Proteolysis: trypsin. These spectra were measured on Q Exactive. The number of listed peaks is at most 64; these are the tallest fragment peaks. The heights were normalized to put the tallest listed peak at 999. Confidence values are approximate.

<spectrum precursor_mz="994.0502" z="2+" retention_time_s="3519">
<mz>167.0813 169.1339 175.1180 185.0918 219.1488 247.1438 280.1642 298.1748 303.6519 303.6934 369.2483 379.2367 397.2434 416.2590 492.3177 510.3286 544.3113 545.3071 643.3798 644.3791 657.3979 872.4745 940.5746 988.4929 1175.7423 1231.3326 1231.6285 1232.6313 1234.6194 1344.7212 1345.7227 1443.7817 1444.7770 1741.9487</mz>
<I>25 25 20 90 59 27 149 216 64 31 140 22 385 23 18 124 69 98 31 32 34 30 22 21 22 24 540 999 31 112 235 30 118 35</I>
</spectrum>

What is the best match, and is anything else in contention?
* FVPSLVIPFDVLDEGLAR | 99%

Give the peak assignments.
y1 175.1180
y4 416.2590
y5 545.3071
y8 872.4745
y11 1231.6285
y12 1344.7212
y13 1443.7817
b2 247.1438
b5 544.3113
b6 643.3798
b16 1741.9487
a2 219.1488
internal PSL-H2O 280.1642
internal PSL 298.1748
internal VPSL 397.2434
internal PSLVI 510.3286

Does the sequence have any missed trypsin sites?
No site was missed.